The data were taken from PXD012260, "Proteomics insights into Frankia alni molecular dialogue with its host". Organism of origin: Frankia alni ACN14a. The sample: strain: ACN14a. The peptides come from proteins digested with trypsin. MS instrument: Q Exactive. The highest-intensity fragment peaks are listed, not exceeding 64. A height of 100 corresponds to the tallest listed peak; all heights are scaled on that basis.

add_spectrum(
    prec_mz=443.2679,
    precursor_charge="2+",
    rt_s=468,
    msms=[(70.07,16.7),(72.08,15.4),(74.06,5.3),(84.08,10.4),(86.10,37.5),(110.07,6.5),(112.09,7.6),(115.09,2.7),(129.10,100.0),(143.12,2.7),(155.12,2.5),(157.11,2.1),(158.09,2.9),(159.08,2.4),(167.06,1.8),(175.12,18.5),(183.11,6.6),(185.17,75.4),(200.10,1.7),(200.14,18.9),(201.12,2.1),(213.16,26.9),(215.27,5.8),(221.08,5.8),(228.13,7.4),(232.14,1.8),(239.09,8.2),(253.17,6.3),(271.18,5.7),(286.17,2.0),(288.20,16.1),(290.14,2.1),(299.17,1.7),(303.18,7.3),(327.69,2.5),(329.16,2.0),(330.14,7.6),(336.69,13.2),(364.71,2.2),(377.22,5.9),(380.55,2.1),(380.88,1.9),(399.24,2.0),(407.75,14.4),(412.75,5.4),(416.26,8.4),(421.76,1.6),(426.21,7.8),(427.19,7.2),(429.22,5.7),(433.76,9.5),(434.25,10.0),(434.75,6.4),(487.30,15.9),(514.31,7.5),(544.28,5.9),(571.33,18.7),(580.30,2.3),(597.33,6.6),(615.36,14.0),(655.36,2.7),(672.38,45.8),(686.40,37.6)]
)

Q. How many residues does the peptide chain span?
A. It contains 9 residues.

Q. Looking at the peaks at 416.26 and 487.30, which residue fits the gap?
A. Subtraction gives 71.04, which matches the residue mass of alanine (A) (71.04).

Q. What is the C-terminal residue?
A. R (arginine).

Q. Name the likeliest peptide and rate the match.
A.
#1 AKAQALAGR 0.99

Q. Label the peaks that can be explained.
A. 84.08 imm. K-NH3, 86.10 imm. L/I, 112.09 imm. R-NH3, 157.11 y1-H2O, 158.09 y1-NH3, 175.12 y1, 183.11 b2-NH3, 200.14 b2, 232.14 y2, 253.17 b3-H2O, 271.18 b3, 303.18 y3, 399.24 b4, 407.75 y8++, 416.26 y4, 487.30 y5, 615.36 y6, 686.40 y7

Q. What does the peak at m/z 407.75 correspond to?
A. m/z 407.75 is due to y8++, that is, the last 8 residues (KAQALAGR), charge 2+.